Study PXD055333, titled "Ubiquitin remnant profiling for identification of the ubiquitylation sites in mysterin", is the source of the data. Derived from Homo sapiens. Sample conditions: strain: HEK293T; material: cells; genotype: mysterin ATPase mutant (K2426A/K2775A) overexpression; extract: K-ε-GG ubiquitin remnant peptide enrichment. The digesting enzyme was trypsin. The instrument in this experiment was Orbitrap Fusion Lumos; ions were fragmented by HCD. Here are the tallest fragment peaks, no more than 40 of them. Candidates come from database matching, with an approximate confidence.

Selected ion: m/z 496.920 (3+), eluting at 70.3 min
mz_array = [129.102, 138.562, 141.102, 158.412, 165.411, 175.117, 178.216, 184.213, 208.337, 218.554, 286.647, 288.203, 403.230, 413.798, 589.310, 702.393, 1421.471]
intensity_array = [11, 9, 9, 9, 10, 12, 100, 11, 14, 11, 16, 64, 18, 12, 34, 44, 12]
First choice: GGDDSLK[+114.0429]LWDIR (confidence 90%)
Molecular formula: C64H101N19O22 | Theoretical neutral mass: 1487.7369 Da | Share of listed intensity explained: 47% | Precursor neutral mass: 1487.738 Da
Peak identities: {"y2": 288.203, "y5": 702.393, "y4": 589.310, "y3": 403.230, "y4-NH3++": 286.647, "y1": 175.117}